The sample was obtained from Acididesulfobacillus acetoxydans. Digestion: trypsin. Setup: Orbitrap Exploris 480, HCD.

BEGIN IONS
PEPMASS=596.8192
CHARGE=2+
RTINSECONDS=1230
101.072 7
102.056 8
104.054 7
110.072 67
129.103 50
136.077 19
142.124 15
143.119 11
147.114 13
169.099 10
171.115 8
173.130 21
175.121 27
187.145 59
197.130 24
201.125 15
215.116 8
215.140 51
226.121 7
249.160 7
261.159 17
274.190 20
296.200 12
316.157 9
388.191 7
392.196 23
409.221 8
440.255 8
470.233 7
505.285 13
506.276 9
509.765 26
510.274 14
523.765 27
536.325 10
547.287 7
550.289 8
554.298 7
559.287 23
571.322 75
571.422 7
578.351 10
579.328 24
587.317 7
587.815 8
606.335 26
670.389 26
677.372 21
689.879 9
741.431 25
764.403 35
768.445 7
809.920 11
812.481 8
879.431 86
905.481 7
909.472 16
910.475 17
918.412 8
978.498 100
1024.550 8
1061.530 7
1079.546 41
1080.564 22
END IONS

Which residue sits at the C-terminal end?
Lysine (K).

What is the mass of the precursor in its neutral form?
1191.624 Da, which is the difference m/z − 1.00728 multiplied by 2.

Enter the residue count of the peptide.
11 residues.

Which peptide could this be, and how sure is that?
ITVDSATLMNK, probability 99%

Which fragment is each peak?
978.498: y9 | 879.431: y8 | 187.145: a2 | 215.140: b2 | 129.103: y1-H2O | 1079.546: y10 | 764.403: y7 | 606.335: y5 | 197.130: b2-H2O | 392.196: y3 | 173.130: internal TV-CO | 677.372: y6 | 261.159: y2 | 201.125: internal TV | 147.114: y1 | 505.285: y4 | 296.200: b3-H2O | 587.815: precursor-H2O²⁺ | 1061.530: y10-H2O | 587.317: b6 | 104.054: M immonium
Likely co-fragmented peptide: GTLHWVSAGHAVPAEVR/3 at m/z 596.32, with 175.121: y1 | 274.190: y2 | 409.221: b4 | 571.322: y5 | 670.389: y6 | 741.431: y7